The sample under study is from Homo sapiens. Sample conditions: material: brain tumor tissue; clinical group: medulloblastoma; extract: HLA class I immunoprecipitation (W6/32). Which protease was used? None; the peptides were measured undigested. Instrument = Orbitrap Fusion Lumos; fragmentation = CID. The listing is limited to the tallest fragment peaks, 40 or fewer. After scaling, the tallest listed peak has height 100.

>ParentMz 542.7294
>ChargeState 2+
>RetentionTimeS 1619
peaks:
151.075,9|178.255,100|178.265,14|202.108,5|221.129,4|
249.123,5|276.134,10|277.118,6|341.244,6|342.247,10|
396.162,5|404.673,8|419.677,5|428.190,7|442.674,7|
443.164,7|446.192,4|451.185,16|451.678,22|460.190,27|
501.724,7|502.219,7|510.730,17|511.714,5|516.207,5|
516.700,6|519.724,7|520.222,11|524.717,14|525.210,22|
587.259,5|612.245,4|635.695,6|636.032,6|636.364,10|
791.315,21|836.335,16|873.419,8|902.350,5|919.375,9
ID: FTSHNGM[Oxidation]QF
Match confidence: 0.99
Formula: C47H65N13O15S
Monoisotopic mass: 1083.4444 Da
Precursor error: -0.1 ppm
Backbone bonds with an ion: 5 of 8
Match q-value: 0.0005
Neutral mass: 1083.444 Da
What each peak is: a2 (221.129) | b2 (249.123) | y2-H2O (276.134) | y2-NH3 (277.118) | b7 2+ (396.162) | b8-H2O 2+ (451.185) | b8-NH3 2+ (451.678) | b8 2+ (460.190) | p-CH4SO 2+ (510.730) | b5 (587.259) | y5 (612.245) | b7 (791.315) | y7 (836.335) | b8-NH3 (902.350) | b8 (919.375)